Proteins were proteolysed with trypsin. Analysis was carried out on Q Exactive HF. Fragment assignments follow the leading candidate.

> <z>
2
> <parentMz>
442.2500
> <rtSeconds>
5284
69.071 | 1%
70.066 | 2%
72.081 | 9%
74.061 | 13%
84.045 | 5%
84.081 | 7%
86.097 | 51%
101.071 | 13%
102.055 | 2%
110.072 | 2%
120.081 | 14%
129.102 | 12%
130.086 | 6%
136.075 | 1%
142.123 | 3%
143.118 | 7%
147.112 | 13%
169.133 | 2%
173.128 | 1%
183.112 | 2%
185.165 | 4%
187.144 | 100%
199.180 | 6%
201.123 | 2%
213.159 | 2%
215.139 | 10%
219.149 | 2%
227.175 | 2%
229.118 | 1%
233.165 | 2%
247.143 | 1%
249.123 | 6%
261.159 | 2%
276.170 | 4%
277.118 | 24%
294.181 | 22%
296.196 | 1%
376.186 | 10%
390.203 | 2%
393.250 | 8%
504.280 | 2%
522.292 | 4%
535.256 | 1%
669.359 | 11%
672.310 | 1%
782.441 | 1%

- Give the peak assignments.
  immonium V 72.081
a1 74.061
immonium E-H2O 84.045
immonium K-NH3 84.081
immonium L/I 86.097
immonium E 102.055
immonium F 120.081
y1-H2O 129.102
y1-NH3 130.086
y1 147.112
a2 187.144
int EV-CO 201.123
b2 215.139
int VF-CO 219.149
int EV 229.118
int LF-CO 233.165
int VF 247.143
int FE-CO 249.123
int LF 261.159
y2-H2O 276.170
int FE 277.118
y2 294.181
int FEV 376.186
int LFE 390.203
y3 393.250
y4-H2O 504.280
y4 522.292
y5 669.359
y6 782.441

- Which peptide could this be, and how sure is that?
  TLFEVFK [99%]

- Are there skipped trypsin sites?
  Missed sites: 0.